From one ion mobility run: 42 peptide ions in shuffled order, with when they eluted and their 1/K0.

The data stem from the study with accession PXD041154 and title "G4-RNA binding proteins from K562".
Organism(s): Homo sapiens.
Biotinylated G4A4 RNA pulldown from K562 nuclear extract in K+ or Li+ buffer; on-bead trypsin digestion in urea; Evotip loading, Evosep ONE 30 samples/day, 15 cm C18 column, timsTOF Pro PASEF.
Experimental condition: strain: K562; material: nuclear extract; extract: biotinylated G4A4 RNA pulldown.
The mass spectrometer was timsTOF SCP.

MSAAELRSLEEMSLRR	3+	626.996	27.2	0.893
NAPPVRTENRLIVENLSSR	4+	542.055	20.1	0.850
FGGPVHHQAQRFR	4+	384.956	9.3	0.702
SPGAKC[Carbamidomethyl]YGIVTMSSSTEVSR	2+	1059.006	20.3	1.165
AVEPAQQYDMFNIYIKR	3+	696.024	32.0	0.939
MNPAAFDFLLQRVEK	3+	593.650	38.5	0.877
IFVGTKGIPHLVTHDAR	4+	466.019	19.7	0.787
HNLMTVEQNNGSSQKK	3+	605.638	9.8	0.864
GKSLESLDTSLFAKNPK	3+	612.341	23.6	0.890
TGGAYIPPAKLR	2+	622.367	16.1	0.953
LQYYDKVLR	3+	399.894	19.3	0.743
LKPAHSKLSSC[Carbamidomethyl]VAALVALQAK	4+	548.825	25.6	0.832
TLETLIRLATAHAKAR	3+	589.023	29.9	0.862
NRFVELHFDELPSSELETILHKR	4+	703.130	34.1	0.961
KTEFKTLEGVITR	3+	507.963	21.7	0.813
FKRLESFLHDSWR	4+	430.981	25.0	0.775
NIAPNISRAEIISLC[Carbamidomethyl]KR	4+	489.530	24.2	0.782
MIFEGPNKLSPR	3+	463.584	21.2	0.737
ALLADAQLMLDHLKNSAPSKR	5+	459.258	33.8	0.774
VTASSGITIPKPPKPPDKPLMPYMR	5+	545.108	26.4	0.887
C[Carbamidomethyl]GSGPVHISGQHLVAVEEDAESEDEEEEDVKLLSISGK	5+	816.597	30.1	1.079
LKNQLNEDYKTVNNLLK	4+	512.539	25.7	0.807
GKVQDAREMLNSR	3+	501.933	15.0	0.779
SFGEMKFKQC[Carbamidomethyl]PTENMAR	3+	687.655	18.8	0.924
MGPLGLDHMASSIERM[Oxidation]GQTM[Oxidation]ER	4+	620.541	26.3	0.906
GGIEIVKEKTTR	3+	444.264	12.6	0.777
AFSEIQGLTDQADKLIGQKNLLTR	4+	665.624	37.6	0.929
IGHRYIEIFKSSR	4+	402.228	17.4	0.739
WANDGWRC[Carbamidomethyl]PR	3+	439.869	18.0	0.732
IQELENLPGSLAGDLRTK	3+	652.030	30.9	0.932
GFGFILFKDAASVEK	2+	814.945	36.1	1.076
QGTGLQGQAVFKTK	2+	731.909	16.7	1.055
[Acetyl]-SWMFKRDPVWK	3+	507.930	32.2	0.742
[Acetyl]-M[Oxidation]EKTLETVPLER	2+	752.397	23.1	1.028
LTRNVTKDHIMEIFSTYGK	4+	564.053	27.7	0.865
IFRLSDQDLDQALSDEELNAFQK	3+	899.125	38.0	0.984
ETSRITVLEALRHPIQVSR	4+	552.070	25.7	0.830
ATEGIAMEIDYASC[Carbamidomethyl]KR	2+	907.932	24.2	1.134
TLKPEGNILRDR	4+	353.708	15.0	0.722
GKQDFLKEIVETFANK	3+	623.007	40.9	0.840
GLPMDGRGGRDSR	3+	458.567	9.7	0.767
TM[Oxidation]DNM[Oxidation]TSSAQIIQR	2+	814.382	14.7	1.007